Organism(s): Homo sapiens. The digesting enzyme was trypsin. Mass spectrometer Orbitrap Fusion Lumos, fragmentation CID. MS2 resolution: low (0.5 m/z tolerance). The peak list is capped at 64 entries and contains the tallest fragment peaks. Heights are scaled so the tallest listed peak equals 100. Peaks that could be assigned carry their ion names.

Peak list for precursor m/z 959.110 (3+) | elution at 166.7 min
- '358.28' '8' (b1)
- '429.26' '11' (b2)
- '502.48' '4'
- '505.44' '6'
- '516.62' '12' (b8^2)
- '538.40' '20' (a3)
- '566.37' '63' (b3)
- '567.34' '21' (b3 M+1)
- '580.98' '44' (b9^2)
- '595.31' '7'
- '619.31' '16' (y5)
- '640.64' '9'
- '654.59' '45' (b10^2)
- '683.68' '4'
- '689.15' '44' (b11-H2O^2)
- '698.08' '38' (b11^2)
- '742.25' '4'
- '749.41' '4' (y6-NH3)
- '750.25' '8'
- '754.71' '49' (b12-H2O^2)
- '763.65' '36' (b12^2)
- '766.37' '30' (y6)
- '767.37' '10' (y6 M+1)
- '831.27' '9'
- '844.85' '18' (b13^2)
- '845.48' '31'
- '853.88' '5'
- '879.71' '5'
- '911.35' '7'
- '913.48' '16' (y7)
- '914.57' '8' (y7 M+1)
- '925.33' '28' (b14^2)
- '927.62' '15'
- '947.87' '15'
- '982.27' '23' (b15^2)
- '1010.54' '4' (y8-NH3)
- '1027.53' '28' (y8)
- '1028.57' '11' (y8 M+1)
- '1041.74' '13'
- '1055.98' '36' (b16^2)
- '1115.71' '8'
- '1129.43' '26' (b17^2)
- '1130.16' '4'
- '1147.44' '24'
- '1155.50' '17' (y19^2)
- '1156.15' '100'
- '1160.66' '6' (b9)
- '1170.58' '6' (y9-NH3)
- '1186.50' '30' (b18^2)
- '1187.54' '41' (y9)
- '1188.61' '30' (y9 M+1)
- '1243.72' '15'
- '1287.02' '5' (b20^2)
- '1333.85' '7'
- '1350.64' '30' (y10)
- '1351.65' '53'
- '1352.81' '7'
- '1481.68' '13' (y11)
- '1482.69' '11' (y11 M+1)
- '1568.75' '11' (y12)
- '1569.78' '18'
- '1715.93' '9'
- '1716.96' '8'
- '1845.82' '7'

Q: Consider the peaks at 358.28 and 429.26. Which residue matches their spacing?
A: The interval measures 70.98 and matches alanine (A), residue mass 71.04.

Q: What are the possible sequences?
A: (tmt)-QAHPPTGLEFSMYC(cam)NFFNNSER [firm, 99%]

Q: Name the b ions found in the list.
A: b1, b2, b3, b8, b9, b10, b11, b12, b13, b14, b15, b16, b17, b18 and b20.

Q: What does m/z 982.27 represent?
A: m/z 982.27 corresponds to b15^2, i.e. the first 15 residues (QAHPPTGLEFSMYCN), charge 2+.